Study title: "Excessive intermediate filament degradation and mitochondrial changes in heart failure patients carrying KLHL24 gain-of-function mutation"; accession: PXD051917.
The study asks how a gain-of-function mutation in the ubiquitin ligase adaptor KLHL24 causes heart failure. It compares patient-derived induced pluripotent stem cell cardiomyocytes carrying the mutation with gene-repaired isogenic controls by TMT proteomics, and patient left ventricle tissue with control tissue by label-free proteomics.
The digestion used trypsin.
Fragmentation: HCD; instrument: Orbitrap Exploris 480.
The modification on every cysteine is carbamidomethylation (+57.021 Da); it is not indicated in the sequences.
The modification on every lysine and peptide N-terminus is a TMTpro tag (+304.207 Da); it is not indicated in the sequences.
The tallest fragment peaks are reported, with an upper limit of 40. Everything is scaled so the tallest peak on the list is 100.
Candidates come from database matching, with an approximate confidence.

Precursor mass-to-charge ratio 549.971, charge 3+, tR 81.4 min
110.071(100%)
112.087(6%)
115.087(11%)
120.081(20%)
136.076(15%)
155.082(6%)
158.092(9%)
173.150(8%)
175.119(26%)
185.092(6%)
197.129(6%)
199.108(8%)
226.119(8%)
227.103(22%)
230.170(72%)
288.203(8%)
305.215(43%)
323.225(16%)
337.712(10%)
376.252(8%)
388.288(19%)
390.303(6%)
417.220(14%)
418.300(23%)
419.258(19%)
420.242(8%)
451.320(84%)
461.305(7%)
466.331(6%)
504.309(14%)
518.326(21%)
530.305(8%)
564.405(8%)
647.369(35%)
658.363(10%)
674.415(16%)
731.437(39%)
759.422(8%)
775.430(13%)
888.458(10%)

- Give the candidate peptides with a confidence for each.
  NVEITEQLANGR, very strong, 99%

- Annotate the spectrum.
  175.119 y1
417.220 y4
530.305 y5
658.363 y6
888.458 y8
419.258 b1
518.326 b2
647.369 b3
158.092 y1-NH3
112.087 immonium R-NH3
305.215 cleaved tag

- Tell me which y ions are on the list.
  y1, y4, y5, y6 and y8.

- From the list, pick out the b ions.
  b1, b2 and b3.

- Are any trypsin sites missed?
  Count: 0.

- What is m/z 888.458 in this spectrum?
  That's y8 at m/z 888.458, in other words the last 8 residues (TEQLANGR), charge 1+.